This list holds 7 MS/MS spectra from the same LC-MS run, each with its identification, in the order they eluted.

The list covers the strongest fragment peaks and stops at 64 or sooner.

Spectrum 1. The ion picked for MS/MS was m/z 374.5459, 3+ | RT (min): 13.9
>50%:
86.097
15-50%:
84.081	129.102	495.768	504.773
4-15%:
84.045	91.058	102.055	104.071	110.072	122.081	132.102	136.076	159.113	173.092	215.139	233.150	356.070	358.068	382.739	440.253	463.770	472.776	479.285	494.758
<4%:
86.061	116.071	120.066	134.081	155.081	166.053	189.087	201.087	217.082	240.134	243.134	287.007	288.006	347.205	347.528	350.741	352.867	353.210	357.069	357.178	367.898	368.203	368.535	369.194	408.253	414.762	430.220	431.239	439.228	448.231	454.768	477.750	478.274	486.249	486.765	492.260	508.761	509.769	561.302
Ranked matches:
1. IEDM[Oxidation]KKKTL - 99%
Formula: C48H88N12O16S
Cleavages seen: 5 of 8
Species: Homo sapiens
Peaks accounted for: Imm-E-H2O 84.05, Imm-K-NH3 84.08, Imm-L/I 86.10, Imm-E 102.06, y1 132.10, a2 215.14, y2 233.15, b2 243.13, y6-CH4SO++ 350.74, y6++ 382.74, y7-CH4SO++ 408.25, y7++ 440.25, y8-CH4SO++ 472.78, b8-H2O++ 486.77, b8++ 495.77, y8++ 504.77

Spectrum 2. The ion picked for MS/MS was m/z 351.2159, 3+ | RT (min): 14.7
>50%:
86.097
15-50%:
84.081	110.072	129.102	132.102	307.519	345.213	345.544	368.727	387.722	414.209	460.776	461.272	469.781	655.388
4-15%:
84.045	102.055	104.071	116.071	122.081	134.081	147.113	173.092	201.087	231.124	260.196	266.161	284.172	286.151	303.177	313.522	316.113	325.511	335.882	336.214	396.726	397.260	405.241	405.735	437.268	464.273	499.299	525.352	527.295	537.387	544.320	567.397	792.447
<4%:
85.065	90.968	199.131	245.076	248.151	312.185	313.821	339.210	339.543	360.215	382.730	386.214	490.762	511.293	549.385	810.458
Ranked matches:
1. REQLKHKL - 99%
Formula: C46H82N16O12
Cleavages seen: 6 of 7
Species: Homo sapiens
Peaks accounted for: Imm-E-H2O 84.05, Imm-K-NH3 84.08, Imm-L/I 86.10, Imm-E 102.06, Imm-H 110.07, y1 132.10, y3++ 199.13, y2 260.20, b2 286.15, prec-H2O+++ 345.21, prec-NH3+++ 345.54, a3 386.21, b6-H2O++ 387.72, b6++ 396.73, y3 397.26, b3 414.21, b7++ 460.78, a4 499.30, y4 525.35, b4 527.30, b5 655.39, b6 792.45

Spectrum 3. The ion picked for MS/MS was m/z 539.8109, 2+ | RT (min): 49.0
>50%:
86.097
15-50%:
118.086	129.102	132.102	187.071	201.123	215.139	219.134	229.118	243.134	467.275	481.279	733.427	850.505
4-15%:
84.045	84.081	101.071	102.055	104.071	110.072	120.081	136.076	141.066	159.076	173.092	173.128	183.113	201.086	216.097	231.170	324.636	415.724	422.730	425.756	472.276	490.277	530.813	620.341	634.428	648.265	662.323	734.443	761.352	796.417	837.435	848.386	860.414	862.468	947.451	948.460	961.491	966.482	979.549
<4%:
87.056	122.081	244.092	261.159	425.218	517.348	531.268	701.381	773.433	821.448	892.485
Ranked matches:
1. VETDKKFIV - 99%
Formula: C50H83N11O15
Cleavages seen: 6 of 8
Species: Homo sapiens
Peaks accounted for: Imm-E-H2O 84.05, Imm-K-NH3 84.08, Imm-L/I 86.10, Imm-E 102.06, y1 118.09, Imm-F 120.08, a2 201.12, b2 229.12, y2 231.17, int(FI) 261.16, b7-H2O++ 415.72, y7++ 425.76, y8++ 490.28, int(KKFI) 517.35, y5 634.43, b6 701.38, y7 850.51, y8 979.55

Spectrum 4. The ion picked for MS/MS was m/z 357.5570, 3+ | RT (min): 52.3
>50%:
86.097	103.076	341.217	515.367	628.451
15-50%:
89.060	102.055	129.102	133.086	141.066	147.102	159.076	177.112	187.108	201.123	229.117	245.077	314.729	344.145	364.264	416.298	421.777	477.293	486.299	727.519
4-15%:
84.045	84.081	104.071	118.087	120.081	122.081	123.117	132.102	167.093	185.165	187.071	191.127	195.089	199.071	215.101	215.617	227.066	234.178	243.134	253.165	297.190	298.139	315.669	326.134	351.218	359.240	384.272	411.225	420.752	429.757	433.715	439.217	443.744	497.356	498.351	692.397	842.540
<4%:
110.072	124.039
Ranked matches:
1. VEDVIVRKL - 99%
Formula: C48H87N13O14
Cleavages seen: 7 of 8
Species: Homo sapiens
Peaks accounted for: Imm-E-H2O 84.05, Imm-K-NH3 84.08, Imm-L/I 86.10, Imm-E 102.06, y1 132.10, int(DV-CO) 187.11, a2 201.12, int(DV) 215.10, int(ED-H2O) 227.07, b2 229.12, int(ED) 245.08, y5++ 314.73, b3-H2O 326.13, b3 344.15, y6++ 364.26, int(VRK) 384.27, y3 416.30, y7++ 421.78, y8-H2O++ 477.29, y8++ 486.30, y4-H2O 497.36, y4 515.37, y5 628.45, y6 727.52, y7 842.54

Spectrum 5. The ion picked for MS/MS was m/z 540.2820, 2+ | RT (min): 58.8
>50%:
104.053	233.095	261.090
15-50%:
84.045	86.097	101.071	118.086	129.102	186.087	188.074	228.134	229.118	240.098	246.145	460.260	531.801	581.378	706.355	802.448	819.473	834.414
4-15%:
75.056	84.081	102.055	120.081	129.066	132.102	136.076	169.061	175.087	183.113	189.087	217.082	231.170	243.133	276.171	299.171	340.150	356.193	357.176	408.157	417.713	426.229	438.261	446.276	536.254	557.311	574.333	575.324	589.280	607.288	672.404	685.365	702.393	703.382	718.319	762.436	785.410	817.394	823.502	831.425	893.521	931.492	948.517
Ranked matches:
1. MEFKAVQQV - 99%
Formula: C48H78N12O14S
Cleavages seen: 8 of 8
Species: Homo sapiens
Peaks accounted for: Imm-E-H2O 84.05, Imm-K-NH3 84.08, Imm-Q 101.07, Imm-E 102.06, Imm-M 104.05, y1 118.09, Imm-F 120.08, y2-H2O 228.13, y2-NH3 229.12, a2 233.10, y2 246.15, b2 261.09, int(FK) 276.17, int(AVQ) 299.17, y3-H2O 356.19, y3-NH3 357.18, b3 408.16, b7++ 417.71, int(FKAV) 446.28, b4 536.25, b5-H2O 589.28, b5 607.29, y6 672.40, b6 706.36, y7-NH3 802.45, b7-NH3 817.39, y7 819.47, b7 834.41, y8-NH3 931.49, y8 948.52

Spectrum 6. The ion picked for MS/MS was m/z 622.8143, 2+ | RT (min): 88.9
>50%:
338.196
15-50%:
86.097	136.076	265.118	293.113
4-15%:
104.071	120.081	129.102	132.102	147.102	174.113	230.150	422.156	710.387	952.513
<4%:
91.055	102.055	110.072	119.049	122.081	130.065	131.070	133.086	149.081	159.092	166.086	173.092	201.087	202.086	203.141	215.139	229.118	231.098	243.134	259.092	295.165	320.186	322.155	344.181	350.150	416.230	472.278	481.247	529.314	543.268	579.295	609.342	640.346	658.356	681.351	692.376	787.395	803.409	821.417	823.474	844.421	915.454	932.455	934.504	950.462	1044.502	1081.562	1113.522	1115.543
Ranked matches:
1. YEEITKWYL - 99%
Formula: C61H85N11O17
Cleavages seen: 8 of 8
Species: Homo sapiens
Peaks accounted for: Imm-L/I 86.10, Imm-E 102.06, y1 132.10, Imm-Y 136.08, Imm-W 159.09, int(IT) 215.14, int(TK) 230.15, int(EE-CO) 231.10, int(EI) 243.13, int(EE) 259.09, a2 265.12, b2 293.11, y2 295.17, int(WY-CO) 322.16, int(EIT) 344.18, int(WY) 350.15, int(TKW) 416.23, b3 422.16, int(EITK) 472.28, y3 481.25, int(ITKW) 529.31, int(TKWY) 579.30, y4 609.34, y5-H2O 692.38, y5 710.39, y6 823.47, b7-H2O 932.46, y7-H2O 934.50, b7 950.46, y7 952.51, y8 1081.56, b8 1113.52

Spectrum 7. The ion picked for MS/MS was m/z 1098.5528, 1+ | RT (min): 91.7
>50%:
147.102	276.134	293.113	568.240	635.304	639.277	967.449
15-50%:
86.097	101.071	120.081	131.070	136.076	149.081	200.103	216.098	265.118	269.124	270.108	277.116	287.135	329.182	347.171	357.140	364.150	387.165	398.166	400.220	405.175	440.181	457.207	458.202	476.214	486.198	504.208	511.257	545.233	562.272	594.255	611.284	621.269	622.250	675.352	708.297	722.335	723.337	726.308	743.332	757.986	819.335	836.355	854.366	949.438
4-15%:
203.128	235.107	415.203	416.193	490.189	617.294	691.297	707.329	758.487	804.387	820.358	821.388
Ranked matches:
1. YEFQASQLL - 99%
Formula: C51H75N11O16
Cleavages seen: 7 of 8
Species: Homo sapiens
Peaks accounted for: Imm-L/I 86.10, Imm-Q 101.07, Imm-F 120.08, Imm-Y 136.08, a2 265.12, int(QAS-H2O) 269.12, int(QAS) 287.14, b2 293.11, int(SQL) 329.18, int(FQA) 347.17, int(EFQ-H2O) 387.17, int(ASQL) 400.22, int(EFQ) 405.18, b3 440.18, int(EFQA) 476.21, b4 568.24, a5 611.28, b5-H2O 621.27, b5-NH3 622.25, b5 639.28, b6-H2O 708.30, b6 726.31, b7-H2O 836.36, b7 854.37, b8-H2O 949.44, b8 967.45

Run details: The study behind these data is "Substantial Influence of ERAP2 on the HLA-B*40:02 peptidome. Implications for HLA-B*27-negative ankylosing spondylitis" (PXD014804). The sample derives from Homo sapiens. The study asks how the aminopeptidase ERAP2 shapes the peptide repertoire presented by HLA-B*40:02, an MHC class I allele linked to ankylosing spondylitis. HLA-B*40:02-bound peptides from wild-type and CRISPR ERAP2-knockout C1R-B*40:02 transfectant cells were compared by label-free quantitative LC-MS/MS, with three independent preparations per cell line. Sample conditions: strain: HMy2.C1R transfected with HLA-B*40:02; material: B lymphoblastoid cells; extract: HLA class I-bound peptides (W6/32 immunoaffinity, acid elution). The workflow contained no protease digestion step. How were the spectra acquired? On Q Exactive, using HCD.